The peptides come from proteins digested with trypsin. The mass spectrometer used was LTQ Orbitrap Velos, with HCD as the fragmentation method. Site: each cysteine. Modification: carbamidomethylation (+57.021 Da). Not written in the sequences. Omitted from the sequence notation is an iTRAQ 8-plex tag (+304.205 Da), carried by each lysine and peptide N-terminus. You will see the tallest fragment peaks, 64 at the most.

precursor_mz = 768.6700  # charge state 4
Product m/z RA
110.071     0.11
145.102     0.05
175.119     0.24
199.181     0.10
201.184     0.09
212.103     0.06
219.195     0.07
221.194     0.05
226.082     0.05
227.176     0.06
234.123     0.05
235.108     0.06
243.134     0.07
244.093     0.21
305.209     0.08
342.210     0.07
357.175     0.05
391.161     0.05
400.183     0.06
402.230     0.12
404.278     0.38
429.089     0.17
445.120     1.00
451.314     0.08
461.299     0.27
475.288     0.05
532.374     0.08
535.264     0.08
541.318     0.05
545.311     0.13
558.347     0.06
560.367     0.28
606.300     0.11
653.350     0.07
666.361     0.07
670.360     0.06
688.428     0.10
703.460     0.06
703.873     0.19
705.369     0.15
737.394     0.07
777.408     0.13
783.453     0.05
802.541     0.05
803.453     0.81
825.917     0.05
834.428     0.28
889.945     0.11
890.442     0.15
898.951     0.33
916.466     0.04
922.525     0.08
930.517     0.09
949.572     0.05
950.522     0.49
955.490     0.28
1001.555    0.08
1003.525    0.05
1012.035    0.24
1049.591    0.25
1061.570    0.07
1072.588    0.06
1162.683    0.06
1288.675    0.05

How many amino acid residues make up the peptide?
It has 24 residues.

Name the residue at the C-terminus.
That is arginine (R).

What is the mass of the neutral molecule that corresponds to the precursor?
3070.651 Da, calculated as (m/z − 1.00728) × 4.

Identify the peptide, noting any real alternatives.
VGVQDFVLLENFTSEAAFIENLRR [0.90]

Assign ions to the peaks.
y1 (175.119), internal LL-CO (199.181), internal LL (227.176), internal LE (243.134), internal QD (244.093), tag ion (305.209), internal LEN (357.175), internal QDF (391.161), internal GVQD (400.183), b1 (404.278), b2 (461.299), a3 (532.374), y4-NH3 (541.318), y9^2 (545.311), y4 (558.347), b3 (560.367), y11^2 (653.350), y5-NH3 (670.360), b4 (688.428), y12^2 (703.873), y13^2 (777.408), y6-NH3 (783.453), b5 (803.453), y14-NH3^2 (825.917), y14^2 (834.428), y15-H2O^2 (889.945), y15-NH3^2 (890.442), y15^2 (898.951), a6 (922.525), y7-NH3 (930.517), b6 (950.522), y16^2 (955.490), y8-NH3 (1001.555), y17-NH3^2 (1003.525), y17^2 (1012.035), b7 (1049.591), y18^2 (1061.570), y9-NH3 (1072.588), b8 (1162.683), y11-NH3 (1288.675)

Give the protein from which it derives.
Unconventional myosin-Ic (Myo1c, Q63355, Rattus norvegicus), residues 27 to 50.

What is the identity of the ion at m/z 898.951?
Ion y15^2 is the peak at m/z 898.951: the last 15 residues (ENFTSEAAFIENLRR), charge 2+.

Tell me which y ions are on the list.
y1, y4, y9, y11, y12, y13, y14, y15, y16, y17 and y18.

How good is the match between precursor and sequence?
The calculated value is m/z 768.6671, and the resulting error is +3.7 ppm.